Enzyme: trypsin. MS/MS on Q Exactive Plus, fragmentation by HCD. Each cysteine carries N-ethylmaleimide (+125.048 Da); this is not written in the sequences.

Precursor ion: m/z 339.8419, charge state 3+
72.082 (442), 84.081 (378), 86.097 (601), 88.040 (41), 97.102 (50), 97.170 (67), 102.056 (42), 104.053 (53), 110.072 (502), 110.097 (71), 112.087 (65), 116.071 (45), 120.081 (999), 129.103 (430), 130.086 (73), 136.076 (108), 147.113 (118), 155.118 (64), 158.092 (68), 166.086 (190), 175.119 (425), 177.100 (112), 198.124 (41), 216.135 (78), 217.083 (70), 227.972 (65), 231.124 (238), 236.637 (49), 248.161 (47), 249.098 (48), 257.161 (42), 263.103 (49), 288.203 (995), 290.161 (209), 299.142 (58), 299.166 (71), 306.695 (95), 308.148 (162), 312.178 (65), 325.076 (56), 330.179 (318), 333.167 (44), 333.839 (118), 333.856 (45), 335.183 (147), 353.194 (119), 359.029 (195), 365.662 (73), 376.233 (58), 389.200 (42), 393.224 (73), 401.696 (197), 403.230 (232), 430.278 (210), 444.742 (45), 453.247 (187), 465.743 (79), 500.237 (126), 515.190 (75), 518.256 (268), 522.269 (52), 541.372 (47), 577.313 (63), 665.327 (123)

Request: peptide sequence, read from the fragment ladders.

Precursor m/z = 339.8419, charge = 3+, neutral mass = 1016.504 Da.

y series, C-terminal residue first, counted from water plus a proton (19.018):
y1 175.119: +156.101 = R
y2 288.203: +113.084 = L/I
y3 403.230: +115.027 = D
y4 518.256: +115.026 = D
y5 665.327: +147.071 = F
Last y -> MH+ (whole peptide): 352.18 = an unresolved gap

b-ion ladder, read starting at the N-terminus, from a single proton (1.007):
b2 216.135: +215.128 = a gap consistent with K + S
b3 353.194: +137.059 = H

These singly charged ions give only part of the sequence: [215.128 Da]HFDDLR. Read L as L or I.

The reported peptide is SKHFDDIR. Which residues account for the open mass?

SK accounts for the 215.128 gap (calc. 215.127).
Calculated mass 1016.504 Da; observed 1016.504 Da.

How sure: very strong, 99%
Peak labels:
y1	175.119
y2	288.203
y3	403.230
y4	518.256
y5	665.327
y5++	333.167
y6++	401.696
y7++	465.743
b2	216.135
b3	353.194
b3++	177.100
b5++	308.148
b6++	365.662
y1-NH3	158.092
b2-H2O	198.124
b3-H2O	335.183
b5-H2O++	299.142
p-H2O+++	333.839
int. FD	263.103
int. HFDD	515.190
imm. K-NH3	84.081
imm. L/I	86.097
imm. D	88.040
imm. H	110.072
imm. R-NH3	112.087
imm. F	120.081